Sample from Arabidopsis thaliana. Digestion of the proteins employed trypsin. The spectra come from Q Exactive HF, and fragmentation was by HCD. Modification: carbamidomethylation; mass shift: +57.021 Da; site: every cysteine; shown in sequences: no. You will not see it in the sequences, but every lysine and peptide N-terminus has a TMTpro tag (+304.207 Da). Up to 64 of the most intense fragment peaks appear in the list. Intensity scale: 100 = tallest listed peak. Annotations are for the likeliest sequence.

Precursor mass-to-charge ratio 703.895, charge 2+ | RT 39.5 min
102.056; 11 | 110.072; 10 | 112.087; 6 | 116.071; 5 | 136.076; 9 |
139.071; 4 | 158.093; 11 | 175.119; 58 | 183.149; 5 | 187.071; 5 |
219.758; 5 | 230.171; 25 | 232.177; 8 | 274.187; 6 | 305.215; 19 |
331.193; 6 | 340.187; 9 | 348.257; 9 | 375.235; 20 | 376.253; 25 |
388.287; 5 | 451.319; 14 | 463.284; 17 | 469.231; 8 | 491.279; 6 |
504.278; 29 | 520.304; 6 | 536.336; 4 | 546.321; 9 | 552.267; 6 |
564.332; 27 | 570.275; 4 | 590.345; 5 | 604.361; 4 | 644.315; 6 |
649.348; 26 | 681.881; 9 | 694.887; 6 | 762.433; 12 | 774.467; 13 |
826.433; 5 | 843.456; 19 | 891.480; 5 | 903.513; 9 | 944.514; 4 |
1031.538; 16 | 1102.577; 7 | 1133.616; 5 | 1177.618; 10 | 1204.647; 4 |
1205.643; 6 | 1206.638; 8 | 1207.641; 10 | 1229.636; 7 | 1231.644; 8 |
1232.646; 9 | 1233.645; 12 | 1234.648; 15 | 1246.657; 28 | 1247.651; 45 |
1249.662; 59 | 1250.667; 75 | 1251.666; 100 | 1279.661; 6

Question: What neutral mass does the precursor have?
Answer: Taking the proton mass 1.00728 off the m/z and then multiplying by 2 gives 1405.775 Da.

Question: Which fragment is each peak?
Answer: {"175.12": "y1", "274.19": "y2", "375.24": "y3", "504.28": "y4", "843.46": "y7", "944.51": "y8", "1031.54": "y9", "376.25": "b1", "463.28": "b2", "564.33": "b3", "774.47": "b5", "903.51": "b6", "158.09": "y1-NH3", "826.43": "y7-NH3", "546.32": "b3-H2O", "348.26": "a1", "536.34": "a3", "694.89": "p-H2O²⁺", "340.19": "internal PIE", "469.23": "internal PIEE", "570.28": "internal PIEET", "102.06": "imm E", "112.09": "imm R-NH3", "305.22": "tag ion"}

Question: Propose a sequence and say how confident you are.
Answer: ASTPIEETVR (99%)

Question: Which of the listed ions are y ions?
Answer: y1, y2, y3, y4, y7, y8 and y9.

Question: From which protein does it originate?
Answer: Probable voltage-gated potassium channel subunit beta (KAB1, O23016), residues 126 to 135.

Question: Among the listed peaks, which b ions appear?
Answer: b1, b2, b3, b5 and b6.

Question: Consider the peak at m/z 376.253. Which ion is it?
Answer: The peak at m/z 376.253 is b1: the first residue (A), charge 1+.